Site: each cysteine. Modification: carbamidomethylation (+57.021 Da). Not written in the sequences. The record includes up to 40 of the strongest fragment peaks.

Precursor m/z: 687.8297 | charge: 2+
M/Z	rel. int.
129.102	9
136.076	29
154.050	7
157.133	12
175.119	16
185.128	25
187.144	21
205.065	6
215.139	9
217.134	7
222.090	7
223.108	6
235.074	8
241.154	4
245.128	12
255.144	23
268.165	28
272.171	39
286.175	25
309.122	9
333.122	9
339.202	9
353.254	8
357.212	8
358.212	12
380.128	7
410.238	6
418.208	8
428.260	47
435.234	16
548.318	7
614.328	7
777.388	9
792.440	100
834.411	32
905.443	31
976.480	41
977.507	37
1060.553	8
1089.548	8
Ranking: {"YSM[Oxidation]GQPFIYPR": 0.99}
Mods: oxidation on M3 | Mass error: +0.8 ppm | Matched intensity: 44% | Bond coverage: 5 of 10 | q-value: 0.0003 | Protein: Citrate synthase (SAMN04488557_2030, A0A1I7NFV2) | Location: 189-199 | Precursor neutral mass: 1373.645 Da | Stretches of unproven order: Y1-Q5, P6-F7
Labelled peaks: 175.119 y1 +R, 272.171 y2 +P, 435.234 y3 +Y, 548.318 y4 +I, 792.440 y6 +PF, 255.144 y2-NH3, 418.208 y3-NH3, 1060.553 y9-CH4SO, 380.128 b3-H2O, 223.108 a2, 205.065 internal M[Oxidation]G, 217.134 internal PF-CO, 235.074 internal SM[Oxidation], 245.128 internal PF, 333.122 internal M[Oxidation]GQ, 358.212 internal PFI, 136.076 imm(Y)

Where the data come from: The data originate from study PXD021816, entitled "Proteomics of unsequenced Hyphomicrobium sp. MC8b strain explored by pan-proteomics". Material from Hyphomicrobium sp. MC8b was analysed. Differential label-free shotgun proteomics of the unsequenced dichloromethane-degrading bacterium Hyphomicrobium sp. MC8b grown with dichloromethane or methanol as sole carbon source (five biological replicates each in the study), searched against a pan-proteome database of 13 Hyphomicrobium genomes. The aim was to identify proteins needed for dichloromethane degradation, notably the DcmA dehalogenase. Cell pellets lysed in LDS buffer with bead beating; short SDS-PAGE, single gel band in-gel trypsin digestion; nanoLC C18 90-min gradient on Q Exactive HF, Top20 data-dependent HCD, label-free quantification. The sample: strain: MC8b; material: cells; medium: mineral minimal medium; time: exponential phase; genome: PRJEB40967. The proteins underwent trypsin digestion. The mass spectrometer was Q Exactive HF.